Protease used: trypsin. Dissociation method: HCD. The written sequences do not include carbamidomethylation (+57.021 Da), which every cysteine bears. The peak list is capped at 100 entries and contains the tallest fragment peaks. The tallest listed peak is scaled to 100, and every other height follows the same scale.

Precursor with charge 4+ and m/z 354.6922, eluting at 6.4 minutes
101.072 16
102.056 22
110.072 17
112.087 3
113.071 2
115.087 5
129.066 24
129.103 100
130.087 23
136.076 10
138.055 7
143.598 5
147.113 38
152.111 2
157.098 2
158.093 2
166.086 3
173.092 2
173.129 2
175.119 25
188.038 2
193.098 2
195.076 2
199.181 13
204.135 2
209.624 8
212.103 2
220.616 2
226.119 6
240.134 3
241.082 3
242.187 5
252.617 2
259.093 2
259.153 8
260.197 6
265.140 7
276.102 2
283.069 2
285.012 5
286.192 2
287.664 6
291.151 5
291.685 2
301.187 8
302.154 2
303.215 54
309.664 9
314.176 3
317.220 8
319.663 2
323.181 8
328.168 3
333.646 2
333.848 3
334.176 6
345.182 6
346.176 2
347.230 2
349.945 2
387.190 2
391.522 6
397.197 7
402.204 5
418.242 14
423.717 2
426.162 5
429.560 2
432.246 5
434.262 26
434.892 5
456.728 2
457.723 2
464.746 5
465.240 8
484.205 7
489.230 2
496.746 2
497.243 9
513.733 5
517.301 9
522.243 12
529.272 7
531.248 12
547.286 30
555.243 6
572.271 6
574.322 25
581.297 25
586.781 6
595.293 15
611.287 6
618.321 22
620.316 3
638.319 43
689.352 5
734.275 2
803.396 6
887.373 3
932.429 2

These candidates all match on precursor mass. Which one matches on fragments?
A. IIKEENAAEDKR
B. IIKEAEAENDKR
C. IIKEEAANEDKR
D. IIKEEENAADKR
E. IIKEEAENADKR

A, i.e. IIKEENAAEDKR. Matched b and y ions per candidate: 17 for A, 10 for B, 13 for C, 12 for D and 12 for E.

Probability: 99%
Peaks accounted for:
Imm-E: 102.056
Imm-R-NH3: 112.087
y2-NH3²⁺: 143.598
y2²⁺: 152.111
y1-NH3: 158.093
y1: 175.119
a2: 199.181
y3²⁺: 209.624
y4-H2O²⁺: 265.140
y2-NH3: 286.192
y2: 303.215
y5²⁺: 309.664
y6²⁺: 345.182
int(KEE): 387.190
y10³⁺: 397.197
y7²⁺: 402.204
y3: 418.242
y11³⁺: 434.892
y8-H2O²⁺: 457.723
y9-H2O²⁺: 522.243
y4-H2O: 529.272
y9²⁺: 531.248
y4: 547.286
y10-NH3²⁺: 586.781
y10²⁺: 595.293
y5: 618.321
y6: 689.352
y7: 803.396
y8: 932.429